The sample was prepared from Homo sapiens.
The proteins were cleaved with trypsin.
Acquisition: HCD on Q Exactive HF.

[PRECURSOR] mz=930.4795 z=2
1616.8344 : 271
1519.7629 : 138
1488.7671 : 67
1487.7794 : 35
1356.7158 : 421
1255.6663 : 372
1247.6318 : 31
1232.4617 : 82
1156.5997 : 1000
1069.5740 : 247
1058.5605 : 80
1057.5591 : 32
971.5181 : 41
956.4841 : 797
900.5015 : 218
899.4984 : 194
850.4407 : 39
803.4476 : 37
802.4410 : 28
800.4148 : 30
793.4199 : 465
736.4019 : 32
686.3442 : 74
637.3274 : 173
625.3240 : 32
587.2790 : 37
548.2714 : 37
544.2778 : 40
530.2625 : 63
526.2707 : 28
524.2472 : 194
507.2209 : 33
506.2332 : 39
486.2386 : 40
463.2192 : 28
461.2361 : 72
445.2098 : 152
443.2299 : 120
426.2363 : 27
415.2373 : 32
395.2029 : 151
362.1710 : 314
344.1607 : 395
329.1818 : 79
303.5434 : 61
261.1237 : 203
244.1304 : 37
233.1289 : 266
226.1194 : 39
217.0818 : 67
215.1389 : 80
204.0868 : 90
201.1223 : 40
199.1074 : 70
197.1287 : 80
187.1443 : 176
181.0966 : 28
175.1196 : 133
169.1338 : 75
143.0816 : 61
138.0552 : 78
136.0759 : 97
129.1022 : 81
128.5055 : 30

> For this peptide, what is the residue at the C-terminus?
Arginine, R.

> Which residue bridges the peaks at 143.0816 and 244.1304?
A gap of 101.0488 fits threonine (T), residue mass 101.0477.

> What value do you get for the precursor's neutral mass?
1858.944 Da, obtained as 2 × (m/z − 1.00728).

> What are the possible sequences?
1. AATPYTVSIYGVIQ[Deamidated]GYR (99%)

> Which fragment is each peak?
175.1196: y1 | 395.2029: y3 | 524.2472: y4 | 637.3274: y5 | 736.4019: y6 | 793.4199: y7 | 956.4841: y8 | 1069.5740: y9 | 1156.5997: y10 | 1255.6663: y11 | 1356.7158: y12 | 1519.7629: y13 | 1616.8344: y14 | 143.0816: b2 | 244.1304: b3 | 506.2332: y4-H2O | 507.2209: y4-NH3 | 800.4148: y14-NH3^2 | 850.4407: y15-H2O^2 | 226.1194: b3-H2O | 486.2386: b5-H2O | 587.2790: b6-H2O | 686.3442: b7-H2O | 181.0966: internal-TP-H2O | 199.1074: internal-TP | 201.1223: internal-TV | 233.1289: internal-PY-CO | 261.1237: internal-PY | 344.1607: internal-TPY-H2O | 362.1710: internal-TPY | 461.2361: internal-PYTV | 463.2192: internal-TPYT | 548.2714: internal-PYTVS | 136.0759: imm. Y

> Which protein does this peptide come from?
Tenascin (TNC, P24821), residues 1136 to 1152.

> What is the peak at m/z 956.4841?
m/z 956.4841 is due to y8, that is, the last 8 residues (YGVIQGYR), charge 1+.

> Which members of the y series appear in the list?
y1, y3, y4, y5, y6, y7, y8, y9, y10, y11, y12, y13 and y14.

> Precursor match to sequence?
Calculated m/z 930.4805 implies an error of -1.1 ppm.